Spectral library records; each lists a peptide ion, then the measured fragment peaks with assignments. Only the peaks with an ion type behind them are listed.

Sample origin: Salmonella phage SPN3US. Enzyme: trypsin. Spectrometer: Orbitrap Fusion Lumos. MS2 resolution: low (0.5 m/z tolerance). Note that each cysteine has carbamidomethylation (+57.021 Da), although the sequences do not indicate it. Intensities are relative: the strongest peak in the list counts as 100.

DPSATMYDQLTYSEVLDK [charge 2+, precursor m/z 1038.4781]
136.08 91 imm(Y)
147.13 75 y1
185.12 87 a2
213.16 51 b2
300.16 55 b3
371.17 50 b4
375.12 57 y3
472.14 61 b5
474.15 34 y4
603.14 100 b6 or y5
690.31 49 y6
766.33 33 b7
853.30 38 y7
954.35 48 y8
1029.81 50 prec-18^2
Est. probability: 0.99

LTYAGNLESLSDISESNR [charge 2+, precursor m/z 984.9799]
136.10 93 imm(Y)
175.19 39 y1
187.09 61 a2
215.15 42 b2
360.15 70 b3-18
376.21 48 y3
488.24 43 b5-18 or y4-17
506.28 53 b5
592.20 61 y5
603.28 52 b6-17
620.28 87 b6
705.34 57 y6
907.34 58 y8
1107.41 44 y10
1236.42 100 y11
1237.52 59 y11 isotope
Est. probability: 0.98

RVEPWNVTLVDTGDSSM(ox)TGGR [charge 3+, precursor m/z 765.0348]
129.09 49 a1
159.05 22 imm(W)
175.10 30 y1
239.06 18 b2-17
256.09 17 b2
289.17 16 y3
385.17 56 b3
391.61 28 b6^2
441.22 24 b7^2
491.75 44 b8^2
624.25 17 y6
668.29 39 b5
711.23 34 y7
747.24 28 y15-18^2
782.27 100 b6
783.32 22 b6 isotope
826.29 22 y8
881.36 39 b7
883.24 46 y9
964.41 47 b8-18
982.39 47 b8
984.32 30 y10
1095.50 50 b9
1099.28 44 y11
Est. probability: 0.99

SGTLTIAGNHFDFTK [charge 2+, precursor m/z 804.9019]
129.07 13 y1-18
147.21 15 y1
228.13 70 b3-18
246.19 62 b3
248.19 15 y2
341.17 100 b4-18
359.14 10 b4
395.21 14 y3
442.21 44 b5-18
460.19 17 b5
510.21 21 y4
518.86 13 y9^2
555.25 14 b6-18
575.27 12 y10^2
657.30 18 y5
794.32 25 y6
795.96 13 prec-18^2
797.32 73 b9-18
908.33 11 y7
965.39 51 y8
1019.41 9 y9-17
1036.33 79 y9
1037.36 16 y9 isotope
1149.43 37 y10
1250.48 30 y11
Est. probability: 0.99

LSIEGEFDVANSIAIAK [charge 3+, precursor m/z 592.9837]
120.12 48 imm(F)
147.09 14 y1
173.13 22 a2
201.13 27 b2
218.14 29 y2
296.21 21 b3-18
314.14 10 b3
331.22 25 y3
402.24 47 y4
443.28 24 b4
515.34 30 y5
516.22 12 y5 isotope
602.35 50 y6
629.27 18 b6
716.42 100 y7
717.38 13 y7 isotope
776.30 9 b7
787.40 96 y8
788.53 12 y8 isotope
886.46 16 y9
891.36 71 b8
892.28 10 b8 isotope
Est. probability: 0.99